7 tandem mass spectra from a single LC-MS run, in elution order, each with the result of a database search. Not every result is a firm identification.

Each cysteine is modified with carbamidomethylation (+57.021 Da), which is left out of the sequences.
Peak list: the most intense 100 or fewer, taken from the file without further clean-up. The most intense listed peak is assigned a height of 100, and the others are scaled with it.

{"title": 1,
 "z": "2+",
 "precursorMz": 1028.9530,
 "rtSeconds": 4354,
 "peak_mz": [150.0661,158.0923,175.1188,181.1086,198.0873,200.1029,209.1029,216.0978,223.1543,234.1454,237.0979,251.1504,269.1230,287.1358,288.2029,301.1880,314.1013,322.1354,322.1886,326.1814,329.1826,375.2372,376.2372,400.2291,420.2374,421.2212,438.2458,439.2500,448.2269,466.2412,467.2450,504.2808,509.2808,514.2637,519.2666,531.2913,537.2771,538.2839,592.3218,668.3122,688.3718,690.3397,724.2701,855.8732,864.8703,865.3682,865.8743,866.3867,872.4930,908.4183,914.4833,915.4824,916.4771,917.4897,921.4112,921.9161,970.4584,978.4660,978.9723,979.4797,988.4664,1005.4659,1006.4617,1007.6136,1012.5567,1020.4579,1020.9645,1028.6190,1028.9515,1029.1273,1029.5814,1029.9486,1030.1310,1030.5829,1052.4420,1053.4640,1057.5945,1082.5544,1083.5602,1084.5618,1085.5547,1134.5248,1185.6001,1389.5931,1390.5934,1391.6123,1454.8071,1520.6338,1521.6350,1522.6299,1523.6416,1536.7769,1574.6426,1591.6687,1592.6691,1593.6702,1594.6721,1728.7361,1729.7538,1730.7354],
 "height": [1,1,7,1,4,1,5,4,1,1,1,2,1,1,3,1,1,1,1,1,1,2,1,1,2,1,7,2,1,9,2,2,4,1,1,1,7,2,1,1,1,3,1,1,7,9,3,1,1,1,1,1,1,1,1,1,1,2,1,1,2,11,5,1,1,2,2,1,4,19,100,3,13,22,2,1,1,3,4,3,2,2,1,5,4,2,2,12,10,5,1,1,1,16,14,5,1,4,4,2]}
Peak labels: none made
Ranking: unassigned
Neutral mass: 2055.891 Da

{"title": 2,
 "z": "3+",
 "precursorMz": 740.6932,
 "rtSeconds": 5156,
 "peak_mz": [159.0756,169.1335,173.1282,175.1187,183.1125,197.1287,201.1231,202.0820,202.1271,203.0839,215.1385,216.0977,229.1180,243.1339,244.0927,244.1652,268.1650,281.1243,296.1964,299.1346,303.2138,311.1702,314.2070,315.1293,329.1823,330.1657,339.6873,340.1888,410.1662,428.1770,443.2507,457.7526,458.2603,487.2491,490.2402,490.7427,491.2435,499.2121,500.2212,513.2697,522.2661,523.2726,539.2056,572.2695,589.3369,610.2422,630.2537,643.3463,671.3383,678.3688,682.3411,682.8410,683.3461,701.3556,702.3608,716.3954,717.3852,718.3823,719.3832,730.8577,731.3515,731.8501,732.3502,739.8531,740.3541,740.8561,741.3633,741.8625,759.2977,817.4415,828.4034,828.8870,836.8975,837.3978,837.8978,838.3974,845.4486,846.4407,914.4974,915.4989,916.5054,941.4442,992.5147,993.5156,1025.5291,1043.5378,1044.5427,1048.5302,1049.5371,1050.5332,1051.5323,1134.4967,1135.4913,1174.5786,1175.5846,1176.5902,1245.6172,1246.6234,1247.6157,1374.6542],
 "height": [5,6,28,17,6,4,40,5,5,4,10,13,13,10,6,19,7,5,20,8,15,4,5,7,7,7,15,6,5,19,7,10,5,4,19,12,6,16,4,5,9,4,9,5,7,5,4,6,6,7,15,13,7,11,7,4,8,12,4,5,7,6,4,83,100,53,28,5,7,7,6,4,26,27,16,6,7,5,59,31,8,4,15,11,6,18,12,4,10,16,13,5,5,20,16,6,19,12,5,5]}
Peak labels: none made
Ranking: no peptide assigned
Neutral mass: 2219.058 Da

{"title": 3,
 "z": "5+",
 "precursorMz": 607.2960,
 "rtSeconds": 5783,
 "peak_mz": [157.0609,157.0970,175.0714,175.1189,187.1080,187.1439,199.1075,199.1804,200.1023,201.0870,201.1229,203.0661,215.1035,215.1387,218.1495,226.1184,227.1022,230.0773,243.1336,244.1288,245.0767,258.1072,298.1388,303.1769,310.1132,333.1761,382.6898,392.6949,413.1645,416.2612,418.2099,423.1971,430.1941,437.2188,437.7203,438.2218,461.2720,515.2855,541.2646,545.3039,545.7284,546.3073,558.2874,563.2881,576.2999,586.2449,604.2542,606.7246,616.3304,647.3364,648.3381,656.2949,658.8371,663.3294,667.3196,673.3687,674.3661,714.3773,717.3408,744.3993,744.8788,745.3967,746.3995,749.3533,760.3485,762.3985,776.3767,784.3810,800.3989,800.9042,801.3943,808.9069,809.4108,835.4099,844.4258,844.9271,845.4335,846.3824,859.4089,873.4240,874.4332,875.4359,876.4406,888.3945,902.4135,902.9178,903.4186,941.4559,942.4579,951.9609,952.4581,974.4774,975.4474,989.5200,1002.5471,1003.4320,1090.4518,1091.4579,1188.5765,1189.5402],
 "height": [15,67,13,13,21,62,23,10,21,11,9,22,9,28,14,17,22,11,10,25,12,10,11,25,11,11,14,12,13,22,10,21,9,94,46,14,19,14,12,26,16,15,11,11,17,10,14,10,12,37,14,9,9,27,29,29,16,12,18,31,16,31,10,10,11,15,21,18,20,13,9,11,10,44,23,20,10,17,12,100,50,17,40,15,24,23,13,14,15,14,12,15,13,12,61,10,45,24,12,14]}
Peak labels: none made
Ranking: unassigned
Neutral mass: 3031.444 Da

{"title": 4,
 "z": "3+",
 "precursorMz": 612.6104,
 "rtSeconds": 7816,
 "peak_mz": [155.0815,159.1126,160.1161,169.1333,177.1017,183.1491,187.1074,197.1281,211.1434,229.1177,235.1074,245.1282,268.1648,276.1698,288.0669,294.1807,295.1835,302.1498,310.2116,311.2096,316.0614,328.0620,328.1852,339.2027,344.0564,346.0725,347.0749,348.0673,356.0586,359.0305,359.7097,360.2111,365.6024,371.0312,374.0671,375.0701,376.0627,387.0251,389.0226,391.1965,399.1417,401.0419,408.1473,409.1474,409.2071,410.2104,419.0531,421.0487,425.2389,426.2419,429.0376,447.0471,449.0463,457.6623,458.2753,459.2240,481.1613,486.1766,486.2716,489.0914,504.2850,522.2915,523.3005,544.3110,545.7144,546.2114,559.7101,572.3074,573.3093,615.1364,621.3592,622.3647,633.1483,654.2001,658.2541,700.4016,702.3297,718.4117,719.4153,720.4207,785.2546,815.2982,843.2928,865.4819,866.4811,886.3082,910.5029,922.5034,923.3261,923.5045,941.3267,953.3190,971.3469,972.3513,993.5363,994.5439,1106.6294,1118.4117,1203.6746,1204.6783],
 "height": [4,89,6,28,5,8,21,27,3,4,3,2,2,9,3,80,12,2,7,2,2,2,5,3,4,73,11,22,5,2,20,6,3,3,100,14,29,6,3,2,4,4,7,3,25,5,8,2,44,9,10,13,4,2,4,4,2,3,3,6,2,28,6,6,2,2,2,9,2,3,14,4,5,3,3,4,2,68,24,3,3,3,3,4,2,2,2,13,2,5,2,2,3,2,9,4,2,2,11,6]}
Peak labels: none made
Ranking: unidentified
Neutral mass: 1834.809 Da

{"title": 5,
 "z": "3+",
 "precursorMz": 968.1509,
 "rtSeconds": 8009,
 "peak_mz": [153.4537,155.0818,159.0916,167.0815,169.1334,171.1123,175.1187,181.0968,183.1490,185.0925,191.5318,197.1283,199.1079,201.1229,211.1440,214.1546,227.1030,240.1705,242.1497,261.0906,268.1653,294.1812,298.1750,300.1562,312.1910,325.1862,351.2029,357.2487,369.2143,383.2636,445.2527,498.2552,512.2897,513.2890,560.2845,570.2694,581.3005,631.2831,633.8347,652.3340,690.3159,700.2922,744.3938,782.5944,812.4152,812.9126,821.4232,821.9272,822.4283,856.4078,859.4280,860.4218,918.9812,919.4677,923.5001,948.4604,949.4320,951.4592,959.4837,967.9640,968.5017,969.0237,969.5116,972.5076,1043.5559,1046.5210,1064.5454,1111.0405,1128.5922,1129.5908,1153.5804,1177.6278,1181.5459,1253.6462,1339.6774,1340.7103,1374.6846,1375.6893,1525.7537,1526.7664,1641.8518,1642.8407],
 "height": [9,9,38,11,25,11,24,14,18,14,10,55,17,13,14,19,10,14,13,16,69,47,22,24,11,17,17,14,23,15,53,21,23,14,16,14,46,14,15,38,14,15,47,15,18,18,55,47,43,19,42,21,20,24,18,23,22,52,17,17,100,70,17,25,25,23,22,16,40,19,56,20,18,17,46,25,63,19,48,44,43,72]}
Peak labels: none made
Ranking: unknown
Neutral mass: 2901.431 Da

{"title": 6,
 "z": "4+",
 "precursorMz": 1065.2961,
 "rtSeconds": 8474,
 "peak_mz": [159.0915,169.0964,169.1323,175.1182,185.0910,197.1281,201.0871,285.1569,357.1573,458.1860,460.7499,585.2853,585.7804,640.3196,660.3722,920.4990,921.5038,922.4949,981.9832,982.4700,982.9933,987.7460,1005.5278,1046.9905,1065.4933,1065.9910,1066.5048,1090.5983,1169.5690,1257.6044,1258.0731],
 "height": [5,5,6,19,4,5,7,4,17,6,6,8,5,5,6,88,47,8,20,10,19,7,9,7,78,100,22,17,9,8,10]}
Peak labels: none made
Ranking: not identified
Neutral mass: 4257.155 Da

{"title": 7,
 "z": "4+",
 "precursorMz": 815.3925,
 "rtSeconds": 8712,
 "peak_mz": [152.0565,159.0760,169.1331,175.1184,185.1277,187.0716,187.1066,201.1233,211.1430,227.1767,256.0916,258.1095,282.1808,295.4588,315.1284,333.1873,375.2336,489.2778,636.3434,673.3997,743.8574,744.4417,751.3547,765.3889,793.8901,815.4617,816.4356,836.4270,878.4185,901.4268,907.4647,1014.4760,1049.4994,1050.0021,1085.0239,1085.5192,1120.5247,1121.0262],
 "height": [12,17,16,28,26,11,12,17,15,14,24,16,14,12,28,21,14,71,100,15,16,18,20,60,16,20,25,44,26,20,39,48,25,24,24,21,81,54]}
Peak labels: none made
Ranking: not identified
Neutral mass: 3257.541 Da
A peptide near this m/z would explain some peaks: AGADVVLNSFTDRDEDHALAAALAAEFGVSAR, 4+, precursor 815.65. Ions: 175.1184 -> y_1; 315.1284 -> b_4; 333.1873 -> y_3; 489.2778 -> y_5; 636.3434 -> y_6; 765.3889 -> y_7; 836.4270 -> y_8; 907.4647 -> y_9

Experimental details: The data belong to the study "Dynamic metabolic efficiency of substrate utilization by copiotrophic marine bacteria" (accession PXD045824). The study covers Alteromonas macleodii and Ruegeria pomeroyi DSS-3. Sample details: strain: DSS-3; material: cells; medium: acetate. Protease for the digest: trypsin. Acquired on Orbitrap Fusion.